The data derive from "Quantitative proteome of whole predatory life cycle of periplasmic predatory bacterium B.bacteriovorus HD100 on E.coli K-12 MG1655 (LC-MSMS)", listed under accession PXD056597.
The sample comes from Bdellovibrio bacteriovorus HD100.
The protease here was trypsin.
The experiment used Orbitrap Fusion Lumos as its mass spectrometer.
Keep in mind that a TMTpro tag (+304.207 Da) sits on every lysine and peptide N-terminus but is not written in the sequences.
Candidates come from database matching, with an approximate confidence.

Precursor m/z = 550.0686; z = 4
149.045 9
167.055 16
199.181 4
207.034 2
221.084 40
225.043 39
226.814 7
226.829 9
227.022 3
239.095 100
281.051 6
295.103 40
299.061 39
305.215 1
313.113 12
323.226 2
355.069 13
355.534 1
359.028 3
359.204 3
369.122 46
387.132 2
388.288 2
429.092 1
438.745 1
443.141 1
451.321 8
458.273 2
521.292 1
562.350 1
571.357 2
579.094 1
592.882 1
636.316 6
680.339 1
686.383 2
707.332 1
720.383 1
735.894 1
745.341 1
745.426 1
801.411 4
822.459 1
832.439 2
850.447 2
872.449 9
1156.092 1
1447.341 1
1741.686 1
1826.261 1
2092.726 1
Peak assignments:
451.321: y1
592.882: y5 2+
521.292: b2
636.316: b3
850.447: b5
832.439: b5-H2O
822.459: a5
305.215: whole tag
Putative peptide: TDDLTYKDSVK, 0.90
Calculated mass: 2196.2459 Da; Mass error: -0.3 ppm; Protein match: Undecaprenyl-diphosphatase (uppP, P60936); Taxon: Bdellovibrio bacteriovorus; Neutral mass: 2196.245 Da; Order taken from the database: T1-D2, L4-T5, K7-V10